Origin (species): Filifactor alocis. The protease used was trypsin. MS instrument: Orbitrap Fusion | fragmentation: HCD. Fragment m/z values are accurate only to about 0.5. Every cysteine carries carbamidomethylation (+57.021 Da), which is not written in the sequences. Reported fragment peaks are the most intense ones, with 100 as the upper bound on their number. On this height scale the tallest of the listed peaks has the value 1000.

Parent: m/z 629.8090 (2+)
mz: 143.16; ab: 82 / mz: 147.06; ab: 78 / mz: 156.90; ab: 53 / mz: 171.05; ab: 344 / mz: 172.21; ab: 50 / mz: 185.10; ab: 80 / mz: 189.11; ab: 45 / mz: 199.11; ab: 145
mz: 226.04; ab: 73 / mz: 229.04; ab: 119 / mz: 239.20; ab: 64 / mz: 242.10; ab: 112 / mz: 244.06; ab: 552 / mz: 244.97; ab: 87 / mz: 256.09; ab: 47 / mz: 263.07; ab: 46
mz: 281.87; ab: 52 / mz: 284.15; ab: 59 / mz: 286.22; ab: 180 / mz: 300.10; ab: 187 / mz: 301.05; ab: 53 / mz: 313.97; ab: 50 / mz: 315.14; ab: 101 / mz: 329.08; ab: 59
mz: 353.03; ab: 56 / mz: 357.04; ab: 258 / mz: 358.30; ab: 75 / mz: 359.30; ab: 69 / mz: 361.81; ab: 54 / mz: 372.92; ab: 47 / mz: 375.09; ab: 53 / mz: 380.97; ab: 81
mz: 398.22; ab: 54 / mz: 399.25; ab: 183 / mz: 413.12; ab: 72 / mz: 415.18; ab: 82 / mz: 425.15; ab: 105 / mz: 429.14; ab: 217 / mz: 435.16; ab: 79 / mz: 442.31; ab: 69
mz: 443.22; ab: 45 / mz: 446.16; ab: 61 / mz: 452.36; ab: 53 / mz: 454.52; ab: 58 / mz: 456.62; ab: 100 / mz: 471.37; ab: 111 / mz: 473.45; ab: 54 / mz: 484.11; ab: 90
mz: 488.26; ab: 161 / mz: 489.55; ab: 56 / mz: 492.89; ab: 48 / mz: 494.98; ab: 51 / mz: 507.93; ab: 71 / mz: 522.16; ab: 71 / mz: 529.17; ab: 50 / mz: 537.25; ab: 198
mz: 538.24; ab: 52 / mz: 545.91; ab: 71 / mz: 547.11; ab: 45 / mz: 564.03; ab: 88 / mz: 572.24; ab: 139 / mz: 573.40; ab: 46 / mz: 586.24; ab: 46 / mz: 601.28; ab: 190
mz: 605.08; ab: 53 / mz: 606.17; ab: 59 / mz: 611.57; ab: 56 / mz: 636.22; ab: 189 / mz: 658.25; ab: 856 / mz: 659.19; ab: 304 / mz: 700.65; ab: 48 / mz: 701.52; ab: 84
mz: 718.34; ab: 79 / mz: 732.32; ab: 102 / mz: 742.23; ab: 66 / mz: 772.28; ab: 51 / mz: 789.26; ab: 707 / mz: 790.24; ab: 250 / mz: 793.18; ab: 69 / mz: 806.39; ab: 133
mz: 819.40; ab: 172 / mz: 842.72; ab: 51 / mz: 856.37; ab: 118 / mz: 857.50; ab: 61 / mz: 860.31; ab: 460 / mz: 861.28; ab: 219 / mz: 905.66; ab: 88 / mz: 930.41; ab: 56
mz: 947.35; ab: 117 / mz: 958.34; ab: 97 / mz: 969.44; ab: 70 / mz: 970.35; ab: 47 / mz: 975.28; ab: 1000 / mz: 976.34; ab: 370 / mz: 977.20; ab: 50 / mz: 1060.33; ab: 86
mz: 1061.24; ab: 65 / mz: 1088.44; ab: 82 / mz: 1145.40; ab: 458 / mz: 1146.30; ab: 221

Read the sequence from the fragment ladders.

The precursor at m/z 629.8090, charge 2+, has a neutral mass of 1257.603 Da.

y series, reading in from the C-terminus, initial value water plus a proton (19.018):
y1 147.06: +128.04 = K/Q
y2 244.06: +97.00 = P
y3 315.14: +71.08 = A
y4 429.14: +114.00 = N
y 658.25: +229.11 = a gap that fits D + N, or K/Q + T (order open)
y 789.26: +131.01 = M
y 860.31: +71.05 = A
y 975.28: +114.97 = D
y 1088.44: +113.16 = L/I
y 1145.40: +56.96 = G
Between the last y ion and the whole peptide (MH+): 113.21 = L/I

Stepping through the b ions from the N-terminus, beginning from a proton (1.007):
b2 171.05: +170.04 = a gap that fits A + V, or G + L/I (order open)
b3 284.15: +113.10 = L/I
b4 399.25: +115.10 = D

These singly charged ions give only part of the sequence: LGLDAM<229.11>NAP(K/Q). Each L may be isoleucine.

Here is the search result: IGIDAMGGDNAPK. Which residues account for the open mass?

- GGD: calculated 229.070, observed 229.11
Total: 1257.602 Da calculated, 1257.603 Da from the precursor.

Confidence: 0.99
Fragment annotation:
- 147.06: y1
- 244.06: y2
- 315.14: y3
- 429.14: y4
- 658.25: y7
- 789.26: y8
- 860.31: y9
- 975.28: y10
- 488.26: y10^2
- 1088.44: y11
- 1145.40: y12
- 171.05: b2
- 284.15: b3
- 399.25: b4
- 226.04: y2-H2O
- 772.28: y8-NH3
- 958.34: y10-NH3
- 143.16: a2
- 256.09: a3
- 601.28: y6 or b6
- 659.19: y7+i
- 790.24: y8+i
- 861.28: y9+i
- 976.34: y10+i
- 1146.30: y12+i